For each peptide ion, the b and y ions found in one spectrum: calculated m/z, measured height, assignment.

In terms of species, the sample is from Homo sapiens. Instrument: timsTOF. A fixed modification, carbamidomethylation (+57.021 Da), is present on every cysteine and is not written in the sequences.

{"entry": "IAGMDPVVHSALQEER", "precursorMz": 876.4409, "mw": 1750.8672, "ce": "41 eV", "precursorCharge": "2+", "Mz": [433.204, 488.217, 585.270, 684.339, 783.407, 832.416, 969.475, 1264.664], "rel_int": [82.4, 100.0, 50.5, 40.6, 39.6, 61.5, 40.6, 31.9], "assignment": ["y_3", "b_5", "b_6", "b_7", "b_8", "y_7", "y_8", "y_11"]}

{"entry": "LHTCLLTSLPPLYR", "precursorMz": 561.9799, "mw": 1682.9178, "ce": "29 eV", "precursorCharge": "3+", "Mz": [323.190, 369.702, 512.229, 548.319, 625.313, 645.372, 673.879, 738.397, 758.456, 839.444, 845.488, 926.476, 946.536], "rel_int": [38.3, 38.8, 27.9, 100.0, 41.3, 40.8, 42.3, 36.3, 16.4, 24.4, 66.2, 15.4, 37.8], "assignment": ["y_5^2", "b_6^2", "b_4", "y_4", "b_5", "y_5", "b_12^2", "b_6", "y_6", "b_7", "y_7", "b_8", "y_8"]}

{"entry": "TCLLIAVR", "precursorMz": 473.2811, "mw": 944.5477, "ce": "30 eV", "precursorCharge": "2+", "Mz": [262.086, 274.187, 345.224, 375.170, 458.309, 571.393, 684.477, 844.507], "rel_int": [48.6, 29.4, 44.4, 7.7, 47.7, 87.4, 100.0, 16.5], "assignment": ["b_2", "y_2", "y_3", "b_3", "y_4", "y_5", "y_6", "y_7"]}

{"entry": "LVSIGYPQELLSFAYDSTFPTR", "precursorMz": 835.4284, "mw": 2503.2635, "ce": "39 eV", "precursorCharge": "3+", "Mz": [276.167, 300.192, 373.219, 413.276, 470.297, 493.733, 520.288, 621.336, 633.361, 646.301, 702.843, 708.367, 823.394, 858.472, 936.462, 986.458, 987.515, 1017.994, 1046.505, 1057.495, 1100.599, 1196.097, 1204.563, 1213.683, 1291.595, 1300.715, 1404.679, 1517.763, 1518.820], "rel_int": [33.8, 73.1, 87.1, 61.7, 32.3, 37.3, 33.3, 30.3, 52.2, 35.8, 53.7, 49.2, 100.0, 42.8, 38.3, 33.8, 45.8, 65.2, 67.2, 25.4, 35.8, 21.4, 21.9, 31.8, 39.3, 33.3, 49.8, 14.4, 23.4], "assignment": ["y_2", "b_3", "y_3", "b_4", "b_5", "y_8^2", "y_4", "y_5", "b_6", "y_11^2", "y_12^2", "y_6", "y_7", "b_8", "y_16^2", "y_8", "b_9", "y_17^2", "y_18^2", "y_9", "b_10", "y_21^2", "y_10", "b_11", "y_11", "b_12", "y_12", "y_13", "b_14"]}

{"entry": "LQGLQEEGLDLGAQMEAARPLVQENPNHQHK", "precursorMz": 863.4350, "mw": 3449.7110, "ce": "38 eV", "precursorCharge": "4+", "Mz": [299.171, 412.230, 412.255, 540.314, 798.399, 834.440, 855.421, 869.958, 874.428, 934.480, 1000.000, 1064.029, 1083.532, 1128.059, 1131.529, 1184.601, 1242.114, 1289.152, 1298.656, 1440.734], "rel_int": [69.3, 65.7, 100.0, 48.6, 34.3, 49.3, 60.7, 50.7, 52.1, 80.7, 81.4, 64.3, 37.1, 57.1, 36.4, 49.3, 74.3, 52.1, 44.3, 40.0], "assignment": ["b_3", "y_3", "b_4", "b_5", "b_7", "y_14^2", "b_8", "y_15^2", "y_7", "y_16^2", "y_17^2", "y_18^2", "b_10", "y_20^2", "y_9", "y_21^2", "y_22^2", "b_24^2", "y_23^2", "y_12"]}

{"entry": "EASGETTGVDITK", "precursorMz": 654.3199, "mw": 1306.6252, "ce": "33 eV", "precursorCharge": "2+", "Mz": [248.160, 288.119, 361.245, 474.183, 476.271, 575.231, 575.340, 632.361, 733.300, 733.409, 834.457, 963.499, 1020.521, 1107.553, 1178.590], "rel_int": [50.2, 40.5, 20.0, 56.7, 74.4, 18.1, 23.7, 79.1, 32.1, 98.6, 100.0, 25.1, 36.7, 38.6, 26.5], "assignment": ["y_2", "b_3", "y_3", "b_5", "y_4", "b_6", "y_5", "y_6", "b_8", "y_7", "y_8", "y_9", "y_10", "y_11", "y_12"]}

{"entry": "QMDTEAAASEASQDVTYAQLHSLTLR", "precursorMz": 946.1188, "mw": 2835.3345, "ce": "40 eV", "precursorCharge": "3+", "Mz": [260.106, 375.133, 389.251, 476.181, 589.367, 605.224, 651.862, 676.261, 726.426, 747.298, 818.335, 866.455, 901.973, 967.568, 1010.011, 1034.410, 1038.605, 1045.529, 1081.048, 1116.566, 1181.088, 1201.669, 1231.612, 1289.125, 1302.716, 1354.645], "rel_int": [85.7, 39.5, 32.0, 58.5, 30.6, 49.0, 89.1, 32.0, 59.9, 53.8, 42.8, 79.6, 55.8, 46.9, 48.3, 35.4, 53.8, 35.4, 100.0, 57.1, 88.4, 46.9, 64.6, 27.2, 46.3, 44.2], "assignment": ["b_2", "b_3", "y_3", "b_4", "y_5", "b_5", "y_11^2", "b_6", "y_6", "b_7", "b_8", "y_15^2", "y_16^2", "y_8", "y_18^2", "b_10", "y_9", "y_19^2", "y_20^2", "y_21^2", "y_22^2", "y_10", "y_23^2", "y_24^2", "y_11", "y_25^2"]}

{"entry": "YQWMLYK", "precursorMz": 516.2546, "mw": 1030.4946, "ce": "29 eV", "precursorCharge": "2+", "Mz": [292.129, 310.176, 423.260, 478.208, 554.301, 609.249, 740.380, 868.439], "rel_int": [100.0, 99.4, 44.2, 61.5, 83.3, 60.3, 85.9, 50.6], "assignment": ["b_2", "y_2", "y_3", "b_3", "y_4", "b_4", "y_5", "y_6"]}

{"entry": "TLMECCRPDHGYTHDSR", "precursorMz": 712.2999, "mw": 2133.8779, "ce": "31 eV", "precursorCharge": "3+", "Mz": [262.151, 486.718, 615.284, 650.765, 679.276, 778.348, 811.331, 835.369, 895.360, 937.374, 960.880, 972.428, 1017.422, 1087.455], "rel_int": [63.8, 72.5, 46.4, 54.3, 67.4, 51.5, 89.8, 25.4, 100.0, 23.2, 57.2, 73.2, 21.0, 34.1], "assignment": ["y_2", "y_8^2", "y_5", "b_10^2", "b_11^2", "y_6", "b_13^2", "y_7", "y_14^2", "b_15^2", "y_15^2", "y_8", "y_16^2", "y_9"]}

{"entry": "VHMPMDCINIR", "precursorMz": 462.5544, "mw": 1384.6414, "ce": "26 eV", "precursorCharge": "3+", "Mz": [258.169, 402.246, 515.330, 596.268, 606.272, 675.361, 790.388], "rel_int": [74.6, 42.0, 27.2, 45.5, 100.0, 37.1, 25.0], "assignment": ["y_4^2", "y_3", "y_4", "b_5", "b_10^2", "y_5", "y_6"]}

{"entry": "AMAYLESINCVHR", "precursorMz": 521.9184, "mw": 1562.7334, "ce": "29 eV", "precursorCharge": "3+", "Mz": [274.122, 312.178, 399.706, 411.246, 437.185, 443.222, 507.743, 550.269, 564.285, 571.277, 645.817, 679.312, 681.335, 685.320, 798.404, 885.436, 1014.479, 1127.563], "rel_int": [27.4, 35.4, 25.3, 28.8, 43.8, 50.0, 39.2, 24.0, 100.0, 26.0, 35.8, 19.1, 45.1, 83.7, 29.5, 57.3, 54.2, 24.7], "assignment": ["b_3", "y_2", "y_6^2", "y_3", "b_4", "y_7^2", "y_8^2", "b_5", "y_9^2", "y_4", "y_10^2", "b_6", "y_11^2", "y_5", "y_6", "y_7", "y_8", "y_9"]}

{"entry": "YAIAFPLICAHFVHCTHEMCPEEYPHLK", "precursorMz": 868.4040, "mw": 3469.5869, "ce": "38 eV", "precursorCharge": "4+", "Mz": [235.108, 348.192, 419.229, 494.309, 506.759, 566.297, 657.372, 785.345, 786.414, 915.457, 915.884, 951.463, 1012.510, 1049.549, 1107.482, 1172.541, 1176.011, 1211.530, 1230.049, 1291.545, 1453.156], "rel_int": [49.0, 43.5, 31.0, 86.0, 60.5, 100.0, 29.0, 40.5, 36.0, 17.5, 64.5, 14.5, 33.5, 73.0, 60.5, 38.5, 71.0, 42.0, 40.5, 29.0, 26.0], "assignment": ["b_2", "b_3", "b_4", "y_4", "y_8^2", "b_5", "y_5", "y_12^2", "y_6", "y_7", "y_14^2", "b_16^2", "y_8", "b_9", "y_17^2", "y_9", "y_18^2", "y_19^2", "b_20^2", "y_20^2", "y_23^2"]}